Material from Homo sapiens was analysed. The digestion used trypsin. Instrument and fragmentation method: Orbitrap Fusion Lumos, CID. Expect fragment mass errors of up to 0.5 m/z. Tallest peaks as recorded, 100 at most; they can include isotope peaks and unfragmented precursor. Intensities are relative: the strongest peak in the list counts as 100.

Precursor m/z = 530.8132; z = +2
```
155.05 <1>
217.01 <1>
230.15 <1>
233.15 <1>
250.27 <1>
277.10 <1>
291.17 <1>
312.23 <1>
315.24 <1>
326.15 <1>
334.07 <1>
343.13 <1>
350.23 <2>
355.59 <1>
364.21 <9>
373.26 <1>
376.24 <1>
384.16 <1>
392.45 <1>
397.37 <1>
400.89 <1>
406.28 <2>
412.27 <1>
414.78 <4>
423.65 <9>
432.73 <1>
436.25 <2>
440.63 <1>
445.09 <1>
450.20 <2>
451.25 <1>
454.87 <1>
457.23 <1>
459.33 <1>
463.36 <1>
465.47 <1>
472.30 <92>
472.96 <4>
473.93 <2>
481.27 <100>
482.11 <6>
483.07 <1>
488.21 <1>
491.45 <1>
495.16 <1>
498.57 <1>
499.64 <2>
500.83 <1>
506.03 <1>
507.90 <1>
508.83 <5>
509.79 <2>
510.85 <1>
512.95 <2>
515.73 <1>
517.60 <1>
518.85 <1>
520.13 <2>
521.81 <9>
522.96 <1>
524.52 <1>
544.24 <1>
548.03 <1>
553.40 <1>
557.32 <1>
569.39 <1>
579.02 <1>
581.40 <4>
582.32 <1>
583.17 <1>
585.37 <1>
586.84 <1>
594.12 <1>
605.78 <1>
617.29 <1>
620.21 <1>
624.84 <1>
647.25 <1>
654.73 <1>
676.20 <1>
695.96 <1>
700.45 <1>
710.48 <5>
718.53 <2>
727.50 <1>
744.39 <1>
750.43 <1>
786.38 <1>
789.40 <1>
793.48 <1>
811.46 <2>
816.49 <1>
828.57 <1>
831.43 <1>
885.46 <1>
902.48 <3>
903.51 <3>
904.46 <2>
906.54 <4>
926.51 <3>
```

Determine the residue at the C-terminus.
V, valine.

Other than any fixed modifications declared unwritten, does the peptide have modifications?
Yes, record a TMT 6/10/11-plex tag on the N-terminus.

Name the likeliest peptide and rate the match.
1) [TMT6plex]-LRVETDV, 99%

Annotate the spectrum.
b2-18	481.27
b6(2+)	472.30
b4(2+)	364.21
p-18(2+)	521.81
b2-18 13C	482.11
b4-17	710.48
b5(2+)	414.78
b3-17	581.40
b6-17	926.51
b5-17	811.46
y6	718.53
b3-17 13C	582.32

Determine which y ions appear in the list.
y6.

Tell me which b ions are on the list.
b4, b5 and b6.

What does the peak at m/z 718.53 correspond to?
m/z 718.53 is y6: the last 6 residues (RVETDV), charge 1+.